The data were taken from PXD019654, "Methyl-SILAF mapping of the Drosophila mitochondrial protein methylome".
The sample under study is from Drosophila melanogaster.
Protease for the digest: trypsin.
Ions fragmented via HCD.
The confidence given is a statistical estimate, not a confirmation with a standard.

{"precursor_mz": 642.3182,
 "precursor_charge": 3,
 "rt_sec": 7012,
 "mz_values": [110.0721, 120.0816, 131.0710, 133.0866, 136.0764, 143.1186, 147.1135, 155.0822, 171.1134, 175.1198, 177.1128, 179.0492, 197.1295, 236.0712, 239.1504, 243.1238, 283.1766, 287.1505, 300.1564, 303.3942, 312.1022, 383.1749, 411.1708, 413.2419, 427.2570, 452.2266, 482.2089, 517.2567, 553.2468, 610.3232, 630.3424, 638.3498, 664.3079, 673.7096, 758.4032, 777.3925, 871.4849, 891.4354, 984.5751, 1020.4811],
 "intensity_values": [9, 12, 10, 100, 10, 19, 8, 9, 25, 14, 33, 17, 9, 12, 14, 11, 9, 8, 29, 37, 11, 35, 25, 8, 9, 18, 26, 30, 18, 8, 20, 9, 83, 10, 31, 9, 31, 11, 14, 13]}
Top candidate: C[Pyro-carbamidomethyl]PAVAAVGPVENLPDYNR
Probability: 0.70
Peak identities:
m/z 136.0764: imm Y
m/z 175.1198: y1
m/z 312.1022: b3
m/z 383.1749: a4
m/z 411.1708: b4
m/z 452.2266: y3
m/z 482.2089: b5
m/z 553.2468: b6
m/z 664.3079: y5
m/z 777.3925: y6
m/z 891.4354: y7
m/z 1020.4811: y8